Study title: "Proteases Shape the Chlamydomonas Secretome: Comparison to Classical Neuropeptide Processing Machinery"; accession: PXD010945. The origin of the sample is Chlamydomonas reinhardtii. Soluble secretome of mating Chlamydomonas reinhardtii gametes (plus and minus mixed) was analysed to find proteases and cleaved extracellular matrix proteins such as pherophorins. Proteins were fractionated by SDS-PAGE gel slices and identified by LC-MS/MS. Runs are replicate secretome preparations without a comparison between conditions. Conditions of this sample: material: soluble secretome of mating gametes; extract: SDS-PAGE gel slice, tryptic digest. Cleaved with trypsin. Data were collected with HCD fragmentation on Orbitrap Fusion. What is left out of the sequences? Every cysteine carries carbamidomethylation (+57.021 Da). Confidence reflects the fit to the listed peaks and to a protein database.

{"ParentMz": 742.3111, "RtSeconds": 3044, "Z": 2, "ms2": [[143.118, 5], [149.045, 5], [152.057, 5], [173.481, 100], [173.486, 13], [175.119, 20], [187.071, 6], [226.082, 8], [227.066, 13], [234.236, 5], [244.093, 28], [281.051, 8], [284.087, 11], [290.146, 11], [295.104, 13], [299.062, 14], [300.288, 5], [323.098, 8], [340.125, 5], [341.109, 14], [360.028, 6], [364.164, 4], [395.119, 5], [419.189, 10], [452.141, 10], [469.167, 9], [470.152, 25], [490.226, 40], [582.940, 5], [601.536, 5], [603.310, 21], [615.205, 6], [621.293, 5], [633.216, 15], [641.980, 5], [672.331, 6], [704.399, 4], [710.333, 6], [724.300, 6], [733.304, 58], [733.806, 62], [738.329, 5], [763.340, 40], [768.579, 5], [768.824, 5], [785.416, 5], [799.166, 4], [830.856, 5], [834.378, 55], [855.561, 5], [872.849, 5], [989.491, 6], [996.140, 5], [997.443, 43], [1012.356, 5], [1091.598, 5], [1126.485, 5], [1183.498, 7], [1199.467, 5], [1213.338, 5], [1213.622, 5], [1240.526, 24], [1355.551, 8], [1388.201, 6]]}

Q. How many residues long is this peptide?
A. Peptide length = 13 residues.

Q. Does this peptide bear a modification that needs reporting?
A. No modifications to list.

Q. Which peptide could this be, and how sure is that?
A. QDGGEYACIAEDR
Confidence in the match: secure, 99%

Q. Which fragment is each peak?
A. 733.81: precursor-H2O(2+) isotope | 733.30: precursor-H2O(2+) | 834.38: y7 | 997.44: y8 | 763.34: y6 | 490.23: y4 | 244.09: b2 | 470.15: b5-NH3 | 1240.53: y11 | 603.31: y5 | 175.12: y1 | 633.22: b6-NH3 | 341.11: b4-NH3 | 227.07: b2-NH3 | 290.15: y2 | 284.09: b3-NH3 | 419.19: y3 | 469.17: b5-H2O | 226.08: b2-H2O | 1355.55: y12 | 1183.50: y10 | 187.07: int. GE | 340.13: b4-H2O | 1126.49: y9

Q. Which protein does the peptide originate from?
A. DUF1995 domain-containing protein (CHLRE_03g184550v5, A0A2K3DY03), residues 237 to 249.

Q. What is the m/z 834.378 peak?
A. For m/z 834.378, the assignment is y7: the last 7 residues (ACIAEDR), charge 1+.

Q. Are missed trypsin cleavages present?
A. No missed sites.